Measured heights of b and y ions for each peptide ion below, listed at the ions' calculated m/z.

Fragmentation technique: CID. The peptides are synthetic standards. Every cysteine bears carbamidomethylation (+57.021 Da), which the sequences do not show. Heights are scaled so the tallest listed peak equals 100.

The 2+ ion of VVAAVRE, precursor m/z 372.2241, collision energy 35
148.060 <1> = y1
199.144 <38> = b2
270.181 <6> = b3
298.698 <1> = b6(2+)
304.162 <2> = y2
341.218 <5> = b4
403.230 <6> = y3
440.287 <1> = b5
474.267 <8> = y4
545.304 <100> = y5
596.388 <3> = b6
644.373 <2> = y6

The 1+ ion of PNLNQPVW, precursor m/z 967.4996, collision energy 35
325.187 <9> = b3
401.218 <19> = y3
439.230 <13> = b4
529.277 <8> = y4
567.289 <100> = b5
643.320 <6> = y5
664.341 <8> = b6
756.404 <6> = y6
763.410 <54> = b7

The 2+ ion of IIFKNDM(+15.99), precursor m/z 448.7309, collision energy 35
227.175 <30> = b2
335.647 <2> = y5(2+)
374.244 <2> = b3
392.189 <2> = y6(2+)
523.218 <4> = y4
670.286 <100> = y5
783.371 <3> = y6

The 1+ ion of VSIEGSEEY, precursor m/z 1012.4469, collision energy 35
300.192 <1> = b3
311.124 <2> = y2
429.234 <9> = b4
440.166 <2> = y3
486.256 <5> = b5
527.198 <3> = y4
573.288 <5> = b6
584.220 <16> = y5
702.330 <32> = b7
713.262 <57> = y6
826.346 <38> = y7
831.373 <100> = b8
913.379 <5> = y8

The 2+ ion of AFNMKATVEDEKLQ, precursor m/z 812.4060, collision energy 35
260.160 <3> = y2
333.156 <6> = b3
388.255 <8> = y3
464.196 <5> = b4
517.298 <11> = y4
580.812 <2> = y10(2+)
592.291 <4> = b5
618.782 <1> = b11(2+)
632.325 <8> = y5
646.332 <5> = y11(2+)
663.328 <10> = b6
682.829 <8> = b12(2+)
703.353 <11> = y12(2+)
739.371 <100> = b13(2+)
761.368 <13> = y6
764.376 <7> = b7
776.887 <4> = y13(2+)
860.436 <7> = y7
863.444 <12> = b8
961.484 <13> = y8
992.487 <9> = b9
1032.521 <19> = y9
1107.514 <19> = b10
1160.616 <7> = y10
1236.557 <14> = b11
1291.656 <2> = y11
1364.651 <11> = b12
1477.736 <3> = b13

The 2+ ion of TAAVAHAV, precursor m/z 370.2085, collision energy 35
118.086 <2> = y1
173.092 <43> = b2
199.113 <2> = y4(2+)
244.129 <13> = b3
276.150 <2> = b6(2+)
284.166 <4> = y6(2+)
311.669 <22> = b7(2+)
326.182 <3> = y3
343.198 <15> = b4
397.219 <28> = y4
496.288 <30> = y5
551.294 <1> = b6
567.325 <100> = y6
622.331 <3> = b7
638.362 <2> = y7

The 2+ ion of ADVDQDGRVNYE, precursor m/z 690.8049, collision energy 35
286.140 <4> = b3
311.124 <32> = y2
401.167 <8> = b4
425.167 <10> = y3
426.696 <3> = y7(2+)
478.725 <1> = b9(2+)
490.725 <2> = y8(2+)
524.235 <20> = y4
529.225 <7> = b5
535.747 <19> = b10(2+)
548.239 <4> = y9(2+)
597.773 <26> = y10(2+)
617.278 <100> = b11(2+)
644.252 <13> = b6
655.286 <7> = y11(2+)
680.336 <2> = y5
737.358 <18> = y6
852.385 <18> = y7
857.375 <36> = b8
956.443 <50> = b9
980.443 <19> = y8
1070.486 <57> = b10
1095.470 <13> = y9
1194.539 <1> = y10
1233.549 <8> = b11

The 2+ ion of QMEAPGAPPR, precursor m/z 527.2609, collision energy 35
175.119 <3> = y1
260.106 <5> = b2
272.172 <2> = y2
297.672 <24> = y6(2+)
333.190 <4> = y7(2+)
369.224 <100> = y3
389.149 <7> = b3
397.711 <4> = y8(2+)
440.262 <5> = y4
460.186 <12> = b4
463.232 <3> = y9(2+)
497.283 <9> = y5
557.239 <2> = b5
594.336 <74> = y6
665.373 <10> = y7
685.297 <19> = b7
794.416 <17> = y8
879.403 <1> = b9
925.456 <2> = y9

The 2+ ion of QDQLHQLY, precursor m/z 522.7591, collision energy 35
182.081 <64> = y1
244.093 <3> = b2
280.645 <2> = y4(2+)
295.165 <12> = y2
311.651 <3> = b5(2+)
337.187 <2> = y5(2+)
372.151 <9> = b3
375.680 <13> = b6(2+)
401.216 <7> = y6(2+)
423.224 <36> = y3
432.222 <100> = b7(2+)
458.730 <9> = y7(2+)
485.235 <62> = b4
560.283 <60> = y4
622.294 <8> = b5
673.367 <17> = y5
750.353 <13> = b6
801.425 <7> = y6
863.437 <46> = b7
916.452 <4> = y7

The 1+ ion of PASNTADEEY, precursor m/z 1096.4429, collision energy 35
311.124 <1> = y2
370.172 <14> = b4
471.220 <17> = b5
542.257 <17> = b6
555.193 <3> = y4
626.230 <1> = y5
657.284 <90> = b7
727.278 <6> = y6
786.326 <23> = b8
841.321 <5> = y7
915.369 <100> = b9
928.353 <12> = y8

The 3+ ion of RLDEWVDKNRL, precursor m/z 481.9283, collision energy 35
257.635 <14> = b4(2+)
265.674 <29> = y4(2+)
270.192 <2> = b2
288.203 <4> = y2
323.188 <27> = y5(2+)
350.674 <12> = b5(2+)
372.722 <20> = y6(2+)
385.219 <50> = b3
400.208 <4> = b6(2+)
402.246 <41> = y3
457.722 <11> = b7(2+)
465.761 <100> = y7(2+)
514.262 <77> = b4
521.769 <29> = b8(2+)
530.341 <75> = y4
587.796 <4> = y9(2+)
644.338 <4> = y10(2+)
645.368 <100> = y5
700.341 <75> = b5
744.436 <18> = y6
799.410 <16> = b6
914.437 <20> = b7

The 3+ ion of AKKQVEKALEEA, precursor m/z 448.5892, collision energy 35
200.139 <3> = b2
219.098 <3> = y2
278.184 <1> = b5(2+)
328.234 <1> = b3
342.706 <2> = b6(2+)
406.753 <6> = b7(2+)
442.272 <46> = b8(2+)
456.293 <1> = b4
498.814 <14> = b9(2+)
532.261 <2> = y5
555.361 <14> = b5
563.335 <50> = b10(2+)
572.814 <7> = y10(2+)
627.856 <100> = b11(2+)
636.862 <10> = y11(2+)
660.356 <2> = y6
684.404 <3> = b6
789.399 <2> = y7

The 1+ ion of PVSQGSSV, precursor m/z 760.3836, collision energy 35
284.160 <10> = b3
349.172 <2> = y4
412.219 <63> = b4
469.241 <38> = b5
477.230 <100> = y5
556.273 <58> = b6
564.262 <2> = y6
643.305 <59> = b7